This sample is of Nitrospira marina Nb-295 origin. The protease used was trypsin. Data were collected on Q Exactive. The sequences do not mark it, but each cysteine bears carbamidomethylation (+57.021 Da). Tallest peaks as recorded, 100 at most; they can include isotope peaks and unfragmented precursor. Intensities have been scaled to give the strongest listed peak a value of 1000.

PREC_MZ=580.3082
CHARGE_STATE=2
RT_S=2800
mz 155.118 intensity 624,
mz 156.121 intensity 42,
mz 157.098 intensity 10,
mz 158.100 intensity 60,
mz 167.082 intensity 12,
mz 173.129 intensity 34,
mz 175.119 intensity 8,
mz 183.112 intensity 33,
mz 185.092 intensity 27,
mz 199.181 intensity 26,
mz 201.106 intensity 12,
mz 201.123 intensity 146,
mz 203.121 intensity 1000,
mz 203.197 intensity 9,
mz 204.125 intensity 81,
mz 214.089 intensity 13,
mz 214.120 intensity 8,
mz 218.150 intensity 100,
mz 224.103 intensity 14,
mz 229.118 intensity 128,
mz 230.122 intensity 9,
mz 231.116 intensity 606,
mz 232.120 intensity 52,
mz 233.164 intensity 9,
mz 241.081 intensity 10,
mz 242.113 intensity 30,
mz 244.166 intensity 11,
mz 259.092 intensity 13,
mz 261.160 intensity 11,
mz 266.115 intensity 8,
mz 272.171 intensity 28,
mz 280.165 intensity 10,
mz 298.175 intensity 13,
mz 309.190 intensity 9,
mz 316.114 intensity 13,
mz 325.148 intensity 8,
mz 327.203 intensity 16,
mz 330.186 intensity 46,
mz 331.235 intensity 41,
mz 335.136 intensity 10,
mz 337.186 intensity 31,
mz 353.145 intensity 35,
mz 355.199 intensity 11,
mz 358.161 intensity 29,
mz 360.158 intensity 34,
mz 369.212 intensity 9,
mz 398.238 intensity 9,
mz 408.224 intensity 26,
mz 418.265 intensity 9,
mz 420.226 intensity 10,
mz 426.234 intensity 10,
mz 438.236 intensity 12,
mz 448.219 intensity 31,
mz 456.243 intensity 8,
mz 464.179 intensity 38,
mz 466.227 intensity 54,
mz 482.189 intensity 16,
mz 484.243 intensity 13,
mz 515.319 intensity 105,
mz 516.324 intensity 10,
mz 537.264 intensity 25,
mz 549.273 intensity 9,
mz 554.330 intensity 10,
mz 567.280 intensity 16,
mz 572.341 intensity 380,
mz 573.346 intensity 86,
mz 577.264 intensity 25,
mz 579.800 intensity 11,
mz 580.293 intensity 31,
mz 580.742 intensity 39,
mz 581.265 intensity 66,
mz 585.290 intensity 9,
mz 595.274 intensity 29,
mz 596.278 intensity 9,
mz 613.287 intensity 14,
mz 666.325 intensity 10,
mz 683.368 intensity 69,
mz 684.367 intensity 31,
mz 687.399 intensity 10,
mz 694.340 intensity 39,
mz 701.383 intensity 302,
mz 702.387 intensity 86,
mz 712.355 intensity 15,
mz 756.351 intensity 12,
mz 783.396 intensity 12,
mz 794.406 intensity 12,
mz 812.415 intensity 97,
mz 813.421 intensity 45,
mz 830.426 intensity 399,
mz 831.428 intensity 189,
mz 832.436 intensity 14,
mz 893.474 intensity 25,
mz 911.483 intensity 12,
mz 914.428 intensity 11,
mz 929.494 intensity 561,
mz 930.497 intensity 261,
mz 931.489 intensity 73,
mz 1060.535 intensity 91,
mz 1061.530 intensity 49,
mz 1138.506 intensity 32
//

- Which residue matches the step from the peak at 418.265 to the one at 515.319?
  Delta = 97.054; match: proline (P) (residue mass 97.053).

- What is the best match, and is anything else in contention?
  VMVEEGPSIAK
Match probability: 0.99

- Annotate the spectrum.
  218.150 y2 | 331.235 y3 | 418.265 y4 | 515.319 y5 | 572.341 y6 | 701.383 y7 | 830.426 y8 | 929.494 y9 | 1060.535 y10 | 231.116 b2 | 330.186 b3 | 201.123 y2-NH3 | 554.330 y6-H2O | 683.368 y7-H2O | 812.415 y8-H2O | 911.483 y9-H2O | 456.243 y9-H2O 2+ | 203.121 a2 | 157.098 int(PS-CO) | 167.082 int(PS-H2O) | 185.092 int(PS) | 224.103 int(GPS-H2O) | 229.118 int(VE) | 241.081 int(EE-H2O) | 242.113 int(GPS) | 259.092 int(EE) | 280.165 int(PSI-H2O) | 298.175 int(PSI) | 316.114 int(EEG) | 355.199 int(GPSI) | 358.161 int(VEE) | 360.158 int(MVE) | 369.212 int(PSIA) | 204.125 a2 13C | 230.122 int(VE) 13C | 232.120 b2 13C | 516.324 y5 13C | 573.346 y6 13C | 684.367 y7-H2O 13C | 702.387 y7 13C | 813.421 y8-H2O 13C | 831.428 y8 13C | 832.436 y8 13C2 | 930.497 y9 13C | 1061.530 y10 13C

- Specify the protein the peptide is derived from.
  L-aspartate oxidase (NSPZN2_10474, A0ABM8QGR8, Nitrospira defluvii), residues 162 to 172.

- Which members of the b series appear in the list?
  b2 and b3.